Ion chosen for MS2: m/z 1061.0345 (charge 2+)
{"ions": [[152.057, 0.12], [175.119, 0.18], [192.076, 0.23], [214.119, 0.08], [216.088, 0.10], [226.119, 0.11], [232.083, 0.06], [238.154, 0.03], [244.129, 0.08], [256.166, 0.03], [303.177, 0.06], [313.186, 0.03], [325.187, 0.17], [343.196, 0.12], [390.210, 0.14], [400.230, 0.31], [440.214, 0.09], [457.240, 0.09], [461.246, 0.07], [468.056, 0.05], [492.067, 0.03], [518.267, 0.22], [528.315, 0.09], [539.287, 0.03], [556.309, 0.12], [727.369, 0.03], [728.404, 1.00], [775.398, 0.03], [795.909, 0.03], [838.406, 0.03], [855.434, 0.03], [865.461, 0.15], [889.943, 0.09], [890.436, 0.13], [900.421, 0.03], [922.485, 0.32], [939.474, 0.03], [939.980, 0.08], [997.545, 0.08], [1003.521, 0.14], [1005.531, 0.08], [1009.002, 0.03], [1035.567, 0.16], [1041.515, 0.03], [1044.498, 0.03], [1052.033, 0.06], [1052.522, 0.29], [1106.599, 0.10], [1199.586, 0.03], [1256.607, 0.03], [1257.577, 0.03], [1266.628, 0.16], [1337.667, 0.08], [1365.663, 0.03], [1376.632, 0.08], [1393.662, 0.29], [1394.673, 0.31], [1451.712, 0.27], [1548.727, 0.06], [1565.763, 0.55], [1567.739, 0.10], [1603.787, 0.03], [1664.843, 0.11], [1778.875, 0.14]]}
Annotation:
175.119 y(1)
303.177 y(3)
390.210 y(4)
461.246 y(5)
518.267 y(6)
728.404 y(8)
865.461 y(9)
922.485 y(10)
1035.567 y(11)
1106.599 y(12)
1266.628 y(13)
1337.667 y(14)
1394.673 y(15)
1451.712 y(16)
1565.763 y(17)
1664.843 y(18)
1778.875 y(19)
889.943 y(19)^2
939.474 y(20)^2
1003.521 y(21)^2
244.129 b(2)
343.196 b(3)
457.240 b(4)
556.309 b(5)
727.369 b(7)
855.434 b(9)
1199.586 b(12)
1256.607 b(13)
1393.662 b(14)
1603.787 b(16)
1548.727 y(17)-17
226.119 b(2)-18
325.187 b(3)-18
440.214 b(4)-17
539.287 b(5)-17
838.406 b(9)-17
1376.632 b(14)-17
528.315 a(5)
1365.663 a(14)
1052.033 p-18^2
1052.522 p-17^2
214.119 VN internal
313.186 VNV internal
Best candidate: DKVNVNGGAC(cam)ALGHPIGASGAR 0.99
Monoisotopic mass: 2120.0545 Da | Mass error: -0.0 ppm | Intensity explained: 80% | Backbone bonds with an ion: 19 of 21 | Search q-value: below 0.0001 | Source protein: Acetyl-CoA C-acetyltransferase (SPO3408, Q5LN04) | Residues: 333-354 | Species: Ruegeria pomeroyi | Neutral mass: 2120.054 Da | Order not shown by the fragments: P15-I16, G20-A21

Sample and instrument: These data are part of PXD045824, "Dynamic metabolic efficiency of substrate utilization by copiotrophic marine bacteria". The study covers Alteromonas macleodii and Ruegeria pomeroyi DSS-3. The sample: strain: DSS-3; material: cells; medium: glucose + acetate. The digestion used trypsin. The instrument was Orbitrap Fusion.